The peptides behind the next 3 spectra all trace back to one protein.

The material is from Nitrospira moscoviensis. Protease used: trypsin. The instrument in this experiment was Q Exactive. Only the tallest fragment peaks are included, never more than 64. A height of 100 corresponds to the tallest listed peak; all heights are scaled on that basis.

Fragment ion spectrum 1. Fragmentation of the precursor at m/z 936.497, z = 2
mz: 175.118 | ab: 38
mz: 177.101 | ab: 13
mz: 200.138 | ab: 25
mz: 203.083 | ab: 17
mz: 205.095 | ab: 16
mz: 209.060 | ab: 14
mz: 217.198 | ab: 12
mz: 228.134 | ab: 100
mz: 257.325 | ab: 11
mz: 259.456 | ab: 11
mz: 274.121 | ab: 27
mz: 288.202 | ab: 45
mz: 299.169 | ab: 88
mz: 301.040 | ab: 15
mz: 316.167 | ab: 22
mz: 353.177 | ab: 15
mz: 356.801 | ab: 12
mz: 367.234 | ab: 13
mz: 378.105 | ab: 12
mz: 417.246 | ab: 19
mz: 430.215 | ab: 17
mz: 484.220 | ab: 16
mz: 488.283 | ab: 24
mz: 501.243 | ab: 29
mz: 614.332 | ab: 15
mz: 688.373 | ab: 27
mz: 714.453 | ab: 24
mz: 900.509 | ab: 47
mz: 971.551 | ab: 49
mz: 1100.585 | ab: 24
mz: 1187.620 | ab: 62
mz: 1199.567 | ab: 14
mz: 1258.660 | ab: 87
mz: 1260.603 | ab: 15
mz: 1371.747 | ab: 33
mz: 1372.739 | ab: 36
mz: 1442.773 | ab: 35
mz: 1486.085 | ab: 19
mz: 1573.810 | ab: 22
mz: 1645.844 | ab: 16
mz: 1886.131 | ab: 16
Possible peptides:
1) NLAMALASEAGELLAELR (secure, 99%)
Fragment annotation:
- 175.118: y(1)
- 200.138: a(2)
- 203.083: int. AM
- 228.134: b(2)
- 274.121: int. AMA
- 288.202: y(2)
- 299.169: b(3)
- 316.167: int. LAM
- 417.246: y(3)
- 430.215: b(4)
- 484.220: b(5)-NH3
- 488.283: y(4)
- 501.243: b(5)
- 614.332: b(6)
- 714.453: y(6)
- 900.509: y(8)
- 971.551: y(9)
- 1100.585: y(10)
- 1187.620: y(11)
- 1258.660: y(12)
- 1371.747: y(13)
- 1372.739: y(13) isotope
- 1442.773: y(14)
- 1573.810: y(15)

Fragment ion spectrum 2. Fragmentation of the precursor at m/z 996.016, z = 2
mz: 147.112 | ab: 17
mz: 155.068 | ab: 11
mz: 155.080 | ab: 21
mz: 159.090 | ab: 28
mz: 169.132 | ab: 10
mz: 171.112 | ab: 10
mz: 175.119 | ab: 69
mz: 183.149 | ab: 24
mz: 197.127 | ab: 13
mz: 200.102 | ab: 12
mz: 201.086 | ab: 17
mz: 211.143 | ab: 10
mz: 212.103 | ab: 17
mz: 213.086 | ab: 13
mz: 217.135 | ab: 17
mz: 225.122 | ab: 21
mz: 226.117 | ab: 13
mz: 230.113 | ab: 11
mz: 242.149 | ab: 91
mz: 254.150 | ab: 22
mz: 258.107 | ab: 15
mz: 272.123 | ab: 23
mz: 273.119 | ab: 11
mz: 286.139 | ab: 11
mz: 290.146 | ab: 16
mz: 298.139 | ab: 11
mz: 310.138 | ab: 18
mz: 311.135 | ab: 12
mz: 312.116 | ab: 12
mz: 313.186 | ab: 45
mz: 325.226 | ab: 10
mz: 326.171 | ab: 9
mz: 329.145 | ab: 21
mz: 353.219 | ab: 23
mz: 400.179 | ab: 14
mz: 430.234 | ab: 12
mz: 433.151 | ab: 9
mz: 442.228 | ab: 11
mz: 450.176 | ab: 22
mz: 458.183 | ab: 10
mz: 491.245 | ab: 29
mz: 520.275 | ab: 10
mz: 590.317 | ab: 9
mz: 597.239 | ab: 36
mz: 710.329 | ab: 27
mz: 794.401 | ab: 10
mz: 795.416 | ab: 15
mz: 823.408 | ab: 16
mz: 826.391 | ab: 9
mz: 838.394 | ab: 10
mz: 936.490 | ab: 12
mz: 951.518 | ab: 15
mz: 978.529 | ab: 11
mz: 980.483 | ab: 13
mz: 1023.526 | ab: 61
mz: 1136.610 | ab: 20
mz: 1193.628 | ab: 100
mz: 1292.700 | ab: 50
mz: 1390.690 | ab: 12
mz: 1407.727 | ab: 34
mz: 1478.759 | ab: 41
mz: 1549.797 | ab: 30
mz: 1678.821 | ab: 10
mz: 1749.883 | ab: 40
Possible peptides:
1) IQAEAADVGISLLLFC[Carbamidomethyl]DR (secure, 99%)
Fragment annotation:
- 171.112: int. GI
- 175.119: y(1)
- 200.102: int. QA
- 201.086: int. AE
- 225.122: b(2)-NH3
- 242.149: b(2)
- 258.107: int. AAD
- 272.123: int. AEA
- 273.119: y(2)-NH3
- 286.139: int. ADV
- 290.146: y(2)
- 311.135: int. QAE-H2O
- 313.186: b(3)
- 329.145: int. QAE
- 400.179: int. QAEA
- 433.151: y(3)-NH3
- 442.228: b(4)
- 450.176: y(3)
- 597.239: y(4)
- 710.329: y(5)
- 823.408: y(6)
- 838.394: b(9)-NH3
- 936.490: y(7)
- 1023.526: y(8)
- 1136.610: y(9)
- 1193.628: y(10)
- 1292.700: y(11)
- 1390.690: y(12)-NH3
- 1407.727: y(12)
- 1478.759: y(13)
- 1549.797: y(14)
- 1678.821: y(15)
- 1749.883: y(16)

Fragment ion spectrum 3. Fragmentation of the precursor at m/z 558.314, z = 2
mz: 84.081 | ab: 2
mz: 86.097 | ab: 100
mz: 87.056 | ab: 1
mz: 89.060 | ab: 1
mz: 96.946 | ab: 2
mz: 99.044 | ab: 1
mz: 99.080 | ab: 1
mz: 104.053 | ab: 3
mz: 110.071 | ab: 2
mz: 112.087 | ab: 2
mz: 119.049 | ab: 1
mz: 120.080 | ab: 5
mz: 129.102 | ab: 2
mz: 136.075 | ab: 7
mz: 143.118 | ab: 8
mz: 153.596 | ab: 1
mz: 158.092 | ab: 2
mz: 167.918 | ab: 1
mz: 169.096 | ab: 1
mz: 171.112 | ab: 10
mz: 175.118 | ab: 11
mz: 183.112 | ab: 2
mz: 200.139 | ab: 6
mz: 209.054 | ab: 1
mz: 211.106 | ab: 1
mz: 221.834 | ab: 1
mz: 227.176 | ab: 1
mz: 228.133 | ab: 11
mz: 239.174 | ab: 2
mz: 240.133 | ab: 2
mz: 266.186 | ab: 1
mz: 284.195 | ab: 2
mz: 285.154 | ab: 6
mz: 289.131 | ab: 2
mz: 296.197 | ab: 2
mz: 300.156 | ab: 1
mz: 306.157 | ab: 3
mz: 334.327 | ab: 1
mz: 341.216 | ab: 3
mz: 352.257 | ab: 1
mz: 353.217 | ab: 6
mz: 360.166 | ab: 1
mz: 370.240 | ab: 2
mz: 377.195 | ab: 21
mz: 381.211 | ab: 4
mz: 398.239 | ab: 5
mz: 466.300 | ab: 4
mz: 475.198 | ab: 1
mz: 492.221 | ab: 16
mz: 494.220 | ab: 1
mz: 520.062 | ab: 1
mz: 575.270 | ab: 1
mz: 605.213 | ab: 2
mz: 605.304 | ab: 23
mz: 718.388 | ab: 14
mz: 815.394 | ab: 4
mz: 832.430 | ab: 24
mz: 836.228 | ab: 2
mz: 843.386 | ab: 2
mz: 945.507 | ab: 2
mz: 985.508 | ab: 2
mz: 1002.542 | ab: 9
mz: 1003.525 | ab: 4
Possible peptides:
1) LGINLLDAMR (secure, 99%)
Fragment annotation:
- 86.097: imm. L/I
- 87.056: imm. N
- 104.053: imm. M
- 112.087: imm. R-NH3
- 143.118: a(2)
- 158.092: y(1)-NH3
- 171.112: b(2)
- 175.118: y(1)
- 200.139: int. IN-CO
- 227.176: int. LL
- 228.133: int. IN
- 266.186: b(3)-H2O
- 284.195: b(3)
- 285.154: int. GIN
- 289.131: y(2)-NH3
- 300.156: int. LDA
- 306.157: y(2)
- 341.216: int. INL
- 360.166: y(3)-NH3
- 370.240: a(4)
- 377.195: y(3)
- 381.211: b(4)-NH3
- 398.239: b(4)
- 475.198: y(4)-NH3
- 492.221: y(4)
- 605.304: y(5)
- 718.388: y(6)
- 832.430: y(7)
- 945.507: y(8)
- 985.508: y(9)-NH3
- 1002.542: y(9)

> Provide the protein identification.
MazG nucleotide pyrophosphohydrolase (NITMOv2_3338, A0A0K2GFK4).

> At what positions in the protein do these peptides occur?
NLAMALASEAGELLAELR (28-45), IQAEAADVGISLLLFCDR (65-82), LGINLLDAMR (83-92).

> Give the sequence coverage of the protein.
They cover 46 of 115 residues (40%).